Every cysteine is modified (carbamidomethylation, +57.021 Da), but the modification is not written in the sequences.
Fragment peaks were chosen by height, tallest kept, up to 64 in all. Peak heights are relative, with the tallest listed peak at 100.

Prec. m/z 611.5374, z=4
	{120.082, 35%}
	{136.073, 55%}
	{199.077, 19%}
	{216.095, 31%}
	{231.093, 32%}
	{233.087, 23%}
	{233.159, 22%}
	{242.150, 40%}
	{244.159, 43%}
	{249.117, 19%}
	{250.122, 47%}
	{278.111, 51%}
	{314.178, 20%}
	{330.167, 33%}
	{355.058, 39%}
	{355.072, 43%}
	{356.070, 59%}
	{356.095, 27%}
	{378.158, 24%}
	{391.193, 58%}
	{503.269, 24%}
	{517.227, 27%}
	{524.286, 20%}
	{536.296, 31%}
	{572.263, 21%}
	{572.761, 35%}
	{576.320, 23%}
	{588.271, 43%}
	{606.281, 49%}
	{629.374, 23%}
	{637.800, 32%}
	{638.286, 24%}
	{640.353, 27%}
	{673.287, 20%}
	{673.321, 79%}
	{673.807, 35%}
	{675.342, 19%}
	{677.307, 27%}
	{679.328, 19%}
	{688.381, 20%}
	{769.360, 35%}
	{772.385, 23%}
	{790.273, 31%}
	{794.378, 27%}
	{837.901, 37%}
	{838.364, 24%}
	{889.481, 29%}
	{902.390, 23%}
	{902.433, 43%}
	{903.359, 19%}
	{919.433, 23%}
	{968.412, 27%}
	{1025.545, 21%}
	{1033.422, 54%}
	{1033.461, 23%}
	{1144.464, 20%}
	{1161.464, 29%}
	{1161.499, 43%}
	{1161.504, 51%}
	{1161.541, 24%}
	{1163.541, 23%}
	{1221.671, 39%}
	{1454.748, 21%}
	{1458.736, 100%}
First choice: NYISQYSEIAIQMMMHMQPK
Confidence: 0.99
Mods: none | Chemical formula: C106H167N27O31S4 | Calculated mass: 2442.1204 Da | Share of listed intensity explained: 44% | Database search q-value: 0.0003 | Organism: Homo sapiens | Measured neutral mass: 2442.120 Da
Peaks accounted for: [(503.269, "y4"), (902.390, "y7"), (1033.461, "y8"), (517.227, "y8++"), (1161.504, "y9"), (637.800, "y10++"), (673.321, "y11++"), (1458.736, "y12"), (794.378, "y13++"), (837.901, "y14++"), (919.433, "y15++"), (278.111, "b2"), (391.193, "b3"), (606.281, "b5"), (769.360, "b6"), (1144.464, "y9-NH3"), (588.271, "b5-H2O"), (838.364, "b7-H2O"), (968.412, "b8-NH3"), (250.122, "a2"), (242.150, "int IQ"), (330.167, "int SEI"), (136.073, "Y immonium")]

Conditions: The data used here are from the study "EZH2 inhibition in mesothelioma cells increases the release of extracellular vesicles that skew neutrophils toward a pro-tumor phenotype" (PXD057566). The sample was taken from Homo sapiens. Recorded for this sample: strain: MSTO-211H; health: malignant pleural mesothelioma; material: spheroid cell lysate; treatment: EPZ-6438 (tazemetostat); dose: 10 µM; time: 72 h; setting: multicellular spheroids; method: micro-LC C18, TripleTOF 5600+, positive mode. Peptides were generated by digestion with trypsin.